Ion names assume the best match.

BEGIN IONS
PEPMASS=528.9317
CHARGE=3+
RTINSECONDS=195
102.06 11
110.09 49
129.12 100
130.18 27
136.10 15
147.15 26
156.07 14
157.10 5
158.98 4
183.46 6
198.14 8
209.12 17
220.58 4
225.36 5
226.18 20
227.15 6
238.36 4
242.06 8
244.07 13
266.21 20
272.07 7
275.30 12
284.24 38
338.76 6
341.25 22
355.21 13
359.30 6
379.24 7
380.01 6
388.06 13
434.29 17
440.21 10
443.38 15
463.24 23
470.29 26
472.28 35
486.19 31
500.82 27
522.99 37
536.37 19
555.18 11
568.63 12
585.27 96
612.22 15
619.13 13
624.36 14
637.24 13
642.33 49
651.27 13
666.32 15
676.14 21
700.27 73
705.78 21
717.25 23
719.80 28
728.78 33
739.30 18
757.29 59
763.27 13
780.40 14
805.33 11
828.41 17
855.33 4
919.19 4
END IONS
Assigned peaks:
110.09 imm H
129.12 a1 or y1-H2O
147.15 y1
284.24 y2
341.25 b3
355.21 y3
379.24 y7++
443.38 y8++
463.24 b8-H2O++
470.29 b4
472.28 b8++
486.19 y4
500.82 b9++ or y9++
522.99 precursor-H2O+++
585.27 y5 or b5
624.36 y6-H2O
642.33 y6
651.27 b12++
700.27 b6
719.80 b13++
739.30 y7-H2O
757.29 y7
828.41 b7
Best candidate: RLAEDDKDGVMAHK
Est. probability: 0.99
Other candidates: n/a
Elemental formula: C65H109N21O23S | Theoretical neutral mass: 1583.7726 Da | Precursor error: +0.4 ppm | Share of listed intensity explained: 62% | Bonds covered: 9 of 13 | Precursor neutral mass: 1583.773 Da | Order not fixed by the main ion series: R1-A3, G9-V10

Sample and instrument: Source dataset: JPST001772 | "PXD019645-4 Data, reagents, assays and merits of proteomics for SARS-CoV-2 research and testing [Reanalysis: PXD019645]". Peptides were produced with trypsin as the protease. Instrument: Orbitrap Fusion Lumos. The fragment scans are low resolution (about ±0.5 m/z).